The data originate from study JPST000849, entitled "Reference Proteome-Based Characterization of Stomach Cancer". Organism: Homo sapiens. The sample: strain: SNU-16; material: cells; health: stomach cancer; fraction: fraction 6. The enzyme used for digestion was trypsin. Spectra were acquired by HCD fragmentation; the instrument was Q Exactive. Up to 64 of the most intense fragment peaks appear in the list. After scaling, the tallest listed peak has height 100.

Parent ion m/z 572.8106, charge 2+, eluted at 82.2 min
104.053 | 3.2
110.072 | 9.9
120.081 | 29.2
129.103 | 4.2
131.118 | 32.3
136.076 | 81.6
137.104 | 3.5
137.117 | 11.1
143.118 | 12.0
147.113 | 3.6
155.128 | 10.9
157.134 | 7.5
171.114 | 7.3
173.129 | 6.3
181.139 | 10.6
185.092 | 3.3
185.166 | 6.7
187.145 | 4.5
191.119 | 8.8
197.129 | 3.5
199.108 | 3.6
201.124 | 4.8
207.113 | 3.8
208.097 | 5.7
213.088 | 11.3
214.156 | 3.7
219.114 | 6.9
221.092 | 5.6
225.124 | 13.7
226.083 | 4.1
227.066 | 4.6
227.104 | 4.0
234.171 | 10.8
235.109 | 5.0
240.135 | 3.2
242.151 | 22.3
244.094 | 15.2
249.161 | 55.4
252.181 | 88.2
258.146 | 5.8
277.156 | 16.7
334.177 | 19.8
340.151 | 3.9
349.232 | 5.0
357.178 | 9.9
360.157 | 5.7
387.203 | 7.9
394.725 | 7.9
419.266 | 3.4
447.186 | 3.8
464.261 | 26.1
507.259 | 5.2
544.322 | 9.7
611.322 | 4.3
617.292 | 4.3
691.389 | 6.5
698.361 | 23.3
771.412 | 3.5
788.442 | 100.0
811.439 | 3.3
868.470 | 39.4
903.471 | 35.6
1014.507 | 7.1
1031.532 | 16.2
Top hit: LQDPFSLYR[Label:13C(6)] - 99%
Elemental formula: C47[13C]6H79N13O15
Calculated mass: 1143.6020 Da
Intensity explained: 55%
Cleavages seen: 6 of 8
From protein: Succinate dehydrogenase [ubiquinone] iron-sulfur subunit, mitochondrial (SDHB, P21912)
Measured neutral mass: 1143.607 Da
Annotated peaks: 181.139 -> y1, 544.322 -> y4, 691.389 -> y5, 788.442 -> y6, 394.725 -> y6²⁺, 903.471 -> y7, 1031.532 -> y8, 242.151 -> b2, 357.178 -> b3, 771.412 -> y6-NH3, 1014.507 -> y8-NH3, 507.259 -> y8-H2O²⁺, 225.124 -> b2-NH3, 340.151 -> b3-NH3, 214.156 -> a2, 173.129 -> internal SL-CO, 185.092 -> internal DP-CO, 201.124 -> internal SL, 207.113 -> internal FS-CO, 213.088 -> internal DP, 235.109 -> internal FS, 244.094 -> internal QD, 249.161 -> internal LY-CO, 277.156 -> internal LY, 360.157 -> internal DPF, 447.186 -> internal DPFS, 120.081 -> F immonium, 136.076 -> Y immonium